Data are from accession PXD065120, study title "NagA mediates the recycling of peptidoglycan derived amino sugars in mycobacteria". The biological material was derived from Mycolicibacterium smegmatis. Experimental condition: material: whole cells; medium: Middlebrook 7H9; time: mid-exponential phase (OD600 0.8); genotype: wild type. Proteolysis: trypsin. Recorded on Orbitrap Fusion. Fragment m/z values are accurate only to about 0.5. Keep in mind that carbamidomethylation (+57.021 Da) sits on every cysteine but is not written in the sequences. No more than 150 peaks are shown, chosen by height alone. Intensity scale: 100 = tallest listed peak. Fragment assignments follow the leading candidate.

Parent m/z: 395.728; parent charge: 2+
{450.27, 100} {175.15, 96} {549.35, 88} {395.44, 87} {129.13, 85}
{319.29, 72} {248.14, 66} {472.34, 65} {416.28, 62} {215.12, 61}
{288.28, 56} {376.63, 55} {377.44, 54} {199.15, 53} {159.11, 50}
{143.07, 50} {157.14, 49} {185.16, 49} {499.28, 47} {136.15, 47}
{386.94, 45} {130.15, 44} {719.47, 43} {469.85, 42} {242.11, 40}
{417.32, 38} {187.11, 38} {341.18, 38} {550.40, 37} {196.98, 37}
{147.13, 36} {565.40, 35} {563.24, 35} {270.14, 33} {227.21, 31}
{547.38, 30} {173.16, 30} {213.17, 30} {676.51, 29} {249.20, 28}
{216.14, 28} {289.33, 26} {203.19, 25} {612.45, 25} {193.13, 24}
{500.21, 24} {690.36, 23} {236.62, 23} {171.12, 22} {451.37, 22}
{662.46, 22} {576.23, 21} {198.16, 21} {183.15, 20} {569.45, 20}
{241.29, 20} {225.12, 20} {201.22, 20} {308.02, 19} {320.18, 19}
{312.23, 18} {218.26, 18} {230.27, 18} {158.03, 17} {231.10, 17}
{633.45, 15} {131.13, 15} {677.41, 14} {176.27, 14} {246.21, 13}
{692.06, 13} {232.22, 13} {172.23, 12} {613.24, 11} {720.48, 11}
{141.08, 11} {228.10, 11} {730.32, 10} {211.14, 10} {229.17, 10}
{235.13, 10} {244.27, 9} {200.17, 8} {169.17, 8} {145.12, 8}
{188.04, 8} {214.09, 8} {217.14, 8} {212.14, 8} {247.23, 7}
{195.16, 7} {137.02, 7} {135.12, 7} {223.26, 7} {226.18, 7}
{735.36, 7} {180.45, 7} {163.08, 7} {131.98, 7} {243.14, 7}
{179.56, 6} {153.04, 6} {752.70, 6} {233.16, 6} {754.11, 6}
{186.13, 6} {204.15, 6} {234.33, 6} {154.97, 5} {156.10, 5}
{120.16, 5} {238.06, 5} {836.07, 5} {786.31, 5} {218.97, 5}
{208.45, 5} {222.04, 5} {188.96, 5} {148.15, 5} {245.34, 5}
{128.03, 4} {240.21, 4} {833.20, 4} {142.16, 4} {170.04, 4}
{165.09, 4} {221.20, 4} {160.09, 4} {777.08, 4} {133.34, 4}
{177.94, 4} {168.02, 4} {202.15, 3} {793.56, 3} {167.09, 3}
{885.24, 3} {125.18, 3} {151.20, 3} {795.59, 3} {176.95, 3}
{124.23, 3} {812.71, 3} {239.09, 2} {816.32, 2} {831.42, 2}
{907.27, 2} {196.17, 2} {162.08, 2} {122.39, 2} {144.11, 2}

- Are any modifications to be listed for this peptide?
  No, nothing to report.

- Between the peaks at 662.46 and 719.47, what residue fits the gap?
  For a gap of 57.01, the match is glycine (G), with residue mass 57.02.

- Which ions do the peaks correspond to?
  * 147.13 = y1 +K
* 248.14 = y2 +T
* 319.29 = y3 +A
* 450.27 = y4 +M
* 549.35 = y5 +V
* 662.46 = y6 +L
* 719.47 = y7 +G
* 129.13 = b2 +AG
* 242.11 = b3 +L
* 341.18 = b4 +V
* 472.34 = b5 +M
* 386.94 = prec-H2O^2+
* 451.37 = y4 isotope
* 550.40 = y5 isotope
* 720.48 = y7 isotope

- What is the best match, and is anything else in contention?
  * AGLVMATK, confident, 99%